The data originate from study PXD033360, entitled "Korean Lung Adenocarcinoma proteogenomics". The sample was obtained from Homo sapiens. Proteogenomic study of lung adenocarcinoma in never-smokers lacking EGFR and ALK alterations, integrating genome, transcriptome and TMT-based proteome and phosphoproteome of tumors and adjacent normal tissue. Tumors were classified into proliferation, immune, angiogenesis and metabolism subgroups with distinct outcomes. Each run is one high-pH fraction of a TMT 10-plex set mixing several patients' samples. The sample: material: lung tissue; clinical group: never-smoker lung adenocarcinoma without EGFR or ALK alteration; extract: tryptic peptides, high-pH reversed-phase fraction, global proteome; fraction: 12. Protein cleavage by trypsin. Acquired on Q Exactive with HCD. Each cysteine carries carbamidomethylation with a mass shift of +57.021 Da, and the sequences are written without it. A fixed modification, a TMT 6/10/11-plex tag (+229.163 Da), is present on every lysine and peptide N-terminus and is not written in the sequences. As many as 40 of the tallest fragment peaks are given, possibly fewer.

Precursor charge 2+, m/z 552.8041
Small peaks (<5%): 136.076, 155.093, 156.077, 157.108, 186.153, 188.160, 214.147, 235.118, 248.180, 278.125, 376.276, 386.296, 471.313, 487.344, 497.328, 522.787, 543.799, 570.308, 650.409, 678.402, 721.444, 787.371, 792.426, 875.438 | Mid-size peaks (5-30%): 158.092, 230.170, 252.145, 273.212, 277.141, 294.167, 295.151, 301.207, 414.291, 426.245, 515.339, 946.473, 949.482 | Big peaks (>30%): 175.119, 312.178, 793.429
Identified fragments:
m/z 312.178: y2
m/z 175.119: y1
m/z 793.429: b5
m/z 230.170: intact tag
m/z 301.207: b1
m/z 515.339: b3
m/z 414.291: b2
m/z 294.167: y2-18
m/z 273.212: a1
m/z 295.151: y2-17
m/z 158.092: y1-17
m/z 678.402: b4
m/z 386.296: a2
m/z 136.076: Y immonium
m/z 157.108: y1-18
m/z 497.328: b3-18
m/z 543.799: prec-18^2
m/z 650.409: a4
m/z 487.344: a3
m/z 787.371: y6-17
Top candidate: ALTYDHR [99%]
Elemental formula: C46[13C]4H78N13[15N]O14 | Theoretical neutral mass: 1103.5926 Da | Intensity explained: 83% | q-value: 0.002 | Source protein: Dihydrolipoyllysine-residue succinyltransferase component of 2-oxoglutarate dehydrogenase complex, mitochondrial (DLST, P36957) | Position in protein: 419-425 | Precursor neutral mass: 1103.594 Da | Stretches of unproven order: none